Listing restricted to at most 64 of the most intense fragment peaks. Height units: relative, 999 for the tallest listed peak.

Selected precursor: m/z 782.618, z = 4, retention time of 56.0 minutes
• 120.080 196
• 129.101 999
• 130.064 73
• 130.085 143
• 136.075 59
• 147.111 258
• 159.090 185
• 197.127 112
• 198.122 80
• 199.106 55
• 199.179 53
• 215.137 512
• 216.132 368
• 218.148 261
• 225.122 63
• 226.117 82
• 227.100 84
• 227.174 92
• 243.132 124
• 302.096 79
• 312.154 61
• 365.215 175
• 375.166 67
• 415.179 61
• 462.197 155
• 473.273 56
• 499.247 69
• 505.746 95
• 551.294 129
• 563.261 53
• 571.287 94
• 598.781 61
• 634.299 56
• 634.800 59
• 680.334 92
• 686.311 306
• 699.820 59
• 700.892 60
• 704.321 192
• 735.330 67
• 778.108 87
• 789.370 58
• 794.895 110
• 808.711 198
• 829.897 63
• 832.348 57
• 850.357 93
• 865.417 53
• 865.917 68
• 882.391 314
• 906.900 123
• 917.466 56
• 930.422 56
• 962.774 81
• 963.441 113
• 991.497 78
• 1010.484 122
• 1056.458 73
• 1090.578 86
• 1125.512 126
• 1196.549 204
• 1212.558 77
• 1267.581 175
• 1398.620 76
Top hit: ELSKMDPEGSKLLDDAMAADKSDEWFAK (99%)
Modifications: none
Calculated monoisotopic mass: 3126.4526 Da
Share of listed intensity explained: 88%
Source protein: Glyoxalase domain-containing protein 4 (GLOD4, Q9HC38)
Location: 278-305
Protein's organism: Homo sapiens
Fragment ions: immonium F = 120.08 | y1-H2O = 129.10 | y1-NH3 = 130.09 | y1 = 147.11 | immonium W = 159.09 | internal-SK-H2O = 198.12 | internal-PE-CO = 199.11 | internal-LL-CO = 199.18 | a2 = 215.14 | internal-SK = 216.13 | y2 = 218.15 | b2-H2O = 225.12 | internal-PE = 227.10 | internal-LL = 227.17 | b2 = 243.13 | internal-DDA = 302.10 | b3-H2O = 312.15 | y3 = 365.22 | internal-KMD = 375.17 | internal-LDDA = 415.18 | internal-SKMD = 462.20 | internal-PEGSK = 499.25 | y8++ = 505.75 | y4 = 551.29 | y9++ = 563.26 | b5-H2O = 571.29 | y10++ = 598.78 | y11++ = 634.30 | y11++ iso1 = 634.80 | y5 = 680.33 | b6-H2O = 686.31 | y12++ = 699.82 | b6 = 704.32 | y13++ = 735.33 | prec-H2O++++ = 778.11 | y22+++ = 808.71 | b15++ = 829.90 | y15++ = 850.36 | b16++ = 865.42 | b16++ iso1 = 865.92 | y7 = 882.39 | y16++ = 906.90 | b8 = 930.42 | y17++ = 963.44 | y8 = 1010.48 | b10-H2O = 1056.46 | y9 = 1125.51 | y10 = 1196.55 | y22++ = 1212.56 | y11 = 1267.58 | y12 = 1398.62

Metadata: Derived from Homo sapiens. The sample: clinical group: histologically normal; time: fetal; material: liver; extract: basic reversed-phase peptide fractionation; method: basic reversed-phase fractionation, LTQ Orbitrap Elite; fraction: 04. For digestion, trypsin was used. Ions fragmented via HCD.